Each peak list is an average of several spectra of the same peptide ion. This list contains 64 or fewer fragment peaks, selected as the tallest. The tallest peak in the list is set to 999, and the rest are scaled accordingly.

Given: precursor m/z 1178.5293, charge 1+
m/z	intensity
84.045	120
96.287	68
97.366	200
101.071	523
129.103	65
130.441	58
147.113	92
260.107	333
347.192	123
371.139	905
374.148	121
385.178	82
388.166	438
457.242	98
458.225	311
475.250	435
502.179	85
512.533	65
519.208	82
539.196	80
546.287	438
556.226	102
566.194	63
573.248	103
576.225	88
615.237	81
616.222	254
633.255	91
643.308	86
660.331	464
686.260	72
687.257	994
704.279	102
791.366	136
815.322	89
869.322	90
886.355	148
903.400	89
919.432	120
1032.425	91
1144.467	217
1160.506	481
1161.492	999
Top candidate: QMQMNAQAEK (confidence 99%)
Modified residues: none
Calculated mass: 1177.5220 Da
Cleavages seen: 7 of 9
Organism: Escherichia coli
Peak labels: y1 = 147.11, y3 = 347.19, y4 = 475.25, y5 = 546.29, y6 = 660.33, y7 = 791.37, y8 = 919.43, b2 = 260.11, b3 = 388.17, b4 = 519.21, b5 = 633.26, b6 = 704.28, b9 = 1032.43, y1-H2O = 129.10, y4-H2O = 457.24, y6-NH3 = 643.31, b5-H2O = 615.24, b5-NH3 = 616.22, b6-NH3 = 687.26, b7-NH3 = 815.32, b8-NH3 = 886.36, a1 = 101.07, prec-H2O = 1160.51, prec-NH3 = 1161.49, internal-QMN = 374.15, internal-NAQA = 385.18, imm. E-H2O = 84.05

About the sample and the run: Sample source (organism): Escherichia coli. Note that fragmentation was by HCD.